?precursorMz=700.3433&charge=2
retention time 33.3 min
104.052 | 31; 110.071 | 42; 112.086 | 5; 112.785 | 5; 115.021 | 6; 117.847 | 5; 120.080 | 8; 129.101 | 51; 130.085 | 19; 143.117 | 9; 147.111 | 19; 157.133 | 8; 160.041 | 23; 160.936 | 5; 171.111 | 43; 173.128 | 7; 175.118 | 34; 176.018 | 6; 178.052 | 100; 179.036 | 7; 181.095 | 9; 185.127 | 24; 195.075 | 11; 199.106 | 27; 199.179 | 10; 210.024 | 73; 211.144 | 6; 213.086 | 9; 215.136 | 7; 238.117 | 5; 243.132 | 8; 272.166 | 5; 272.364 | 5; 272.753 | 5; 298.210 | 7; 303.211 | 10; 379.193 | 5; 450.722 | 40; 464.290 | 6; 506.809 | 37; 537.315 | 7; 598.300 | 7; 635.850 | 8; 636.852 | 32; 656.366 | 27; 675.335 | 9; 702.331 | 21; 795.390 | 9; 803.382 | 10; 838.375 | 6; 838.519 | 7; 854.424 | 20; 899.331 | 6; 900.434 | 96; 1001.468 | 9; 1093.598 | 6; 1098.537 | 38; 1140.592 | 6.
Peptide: LGMPTPTTEEAPR
Estimated probability: 99%
Next best: -
Modifications: none; Formula: C59H98N16O21S; Calculated mass: 1398.6813 Da; Precursor mass error: -6.6 ppm; Bonds covered: 8 of 12; Source protein: Probable cytochrome c oxidase subunit 2 (ctaC, Q9X814); Location: 42-54; Order not fixed by the main ion series: L1-G2, T8-A11
Ions assigned:
- 900.434: y8+
- 171.111: b2+
- 450.722: y8++
- 1098.537: y10+
- 175.118: y1+
- 104.052: immonium M
- 702.331: y6+
- 803.382: y7+
- 143.117: a2+
- 1001.468: y9+
- 272.166: y2+
- 112.086: immonium R-NH3

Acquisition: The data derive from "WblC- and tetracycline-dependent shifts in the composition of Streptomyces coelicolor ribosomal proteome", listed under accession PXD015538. The sample comes from Streptomyces coelicolor A3(2). The sample: strain: A3(2); material: 70S ribosome fraction; genotype: wild type; treatment: untreated. The proteins had been digested by trypsin. The instrument was Q Exactive, and the fragmentation method was HCD.